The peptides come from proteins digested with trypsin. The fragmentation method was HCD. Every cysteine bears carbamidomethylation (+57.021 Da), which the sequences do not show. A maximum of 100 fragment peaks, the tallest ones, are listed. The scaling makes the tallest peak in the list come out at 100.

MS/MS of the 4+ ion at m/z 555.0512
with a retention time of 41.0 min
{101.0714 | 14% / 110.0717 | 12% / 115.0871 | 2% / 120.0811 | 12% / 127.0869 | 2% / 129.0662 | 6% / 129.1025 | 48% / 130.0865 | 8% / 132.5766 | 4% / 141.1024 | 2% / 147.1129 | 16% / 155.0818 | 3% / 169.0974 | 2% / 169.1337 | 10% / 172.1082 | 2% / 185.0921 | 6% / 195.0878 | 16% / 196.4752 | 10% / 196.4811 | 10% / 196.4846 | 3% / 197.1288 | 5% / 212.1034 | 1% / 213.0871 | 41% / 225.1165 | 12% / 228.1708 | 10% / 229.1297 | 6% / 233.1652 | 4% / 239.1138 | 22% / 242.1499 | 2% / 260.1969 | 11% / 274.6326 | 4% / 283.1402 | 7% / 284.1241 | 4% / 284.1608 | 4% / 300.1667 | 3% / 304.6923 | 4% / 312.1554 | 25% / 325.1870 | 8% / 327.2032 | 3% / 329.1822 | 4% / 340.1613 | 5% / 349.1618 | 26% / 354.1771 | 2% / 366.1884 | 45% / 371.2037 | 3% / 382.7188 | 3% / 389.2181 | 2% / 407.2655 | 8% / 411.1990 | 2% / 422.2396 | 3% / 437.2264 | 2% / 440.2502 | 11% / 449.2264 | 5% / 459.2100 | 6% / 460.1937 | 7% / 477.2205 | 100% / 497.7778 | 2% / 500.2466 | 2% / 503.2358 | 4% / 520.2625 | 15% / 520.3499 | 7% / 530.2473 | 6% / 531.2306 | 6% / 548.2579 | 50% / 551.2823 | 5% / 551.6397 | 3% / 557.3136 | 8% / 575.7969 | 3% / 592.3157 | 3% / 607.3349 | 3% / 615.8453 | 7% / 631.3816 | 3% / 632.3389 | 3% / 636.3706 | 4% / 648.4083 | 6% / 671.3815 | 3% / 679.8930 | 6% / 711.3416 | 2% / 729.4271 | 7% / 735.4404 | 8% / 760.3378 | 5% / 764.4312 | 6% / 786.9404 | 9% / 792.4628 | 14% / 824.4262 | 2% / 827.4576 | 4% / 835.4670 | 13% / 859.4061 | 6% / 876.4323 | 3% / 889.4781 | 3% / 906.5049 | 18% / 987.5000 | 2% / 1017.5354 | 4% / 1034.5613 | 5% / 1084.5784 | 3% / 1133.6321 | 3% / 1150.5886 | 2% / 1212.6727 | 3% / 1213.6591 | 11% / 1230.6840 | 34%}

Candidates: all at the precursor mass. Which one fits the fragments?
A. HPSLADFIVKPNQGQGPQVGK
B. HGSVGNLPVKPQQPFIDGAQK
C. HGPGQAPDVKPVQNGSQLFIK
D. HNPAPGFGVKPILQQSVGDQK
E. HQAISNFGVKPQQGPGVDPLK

Candidate C, HGPGQAPDVKPVQNGSQLFIK. A count of matched b and y ions gives 1 for A, 2 for B, 27 for C, 3 for D and 2 for E.

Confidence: 0.99
Assigned peaks: b5 (477.22), b6 (548.26), y1-H2O (129.10), PD internal (213.09), y11 (1230.68), b4 (349.16), PDV internal (312.16), b5++ (239.11), y8 (906.50), b2 (195.09), y1 (147.11), a6 (520.26), immonium Q (101.07), y7 (792.46), y15++ (835.47), immonium F (120.08), immonium H (110.07), PDVK internal (440.25), y11-NH3 (1213.66), y2 (260.20), PV-CO internal (169.13), VK internal (228.17), y14++ (786.94), y3 (407.27), y1-NH3 (130.09), y15+++ (557.31), y6 (735.44), PVQ internal (325.19), PGQ internal (283.14), b5-NH3 (460.19), y11++ (615.85), y13++ (729.43), y4 (520.35), b6-H2O (530.25), PD-CO internal (185.09), b9 (859.41), y5 (648.41), y12++ (679.89), b5-H2O (459.21), b6-NH3 (531.23), GPGQ internal (340.16), PV internal (197.13), b8 (760.34), y9 (1034.56), a5 (449.23), y9-NH3 (1017.54), PDVKPV internal (636.37), b6++ (274.63), APD internal (284.12), SQL internal (329.18), y10 (1133.63), y11-H2O (1212.67), GP internal (155.08), y8-NH3 (889.48), y5-NH3 (631.38), b12++ (592.32), y11-NH3++ (607.33), y12-NH3++ (671.38), b10 (987.50), QL internal (242.15), PGQA internal (354.18), AP internal (169.10), AP-CO internal (141.10), QLF internal (389.22), GP-CO internal (127.09), GPG internal (212.10)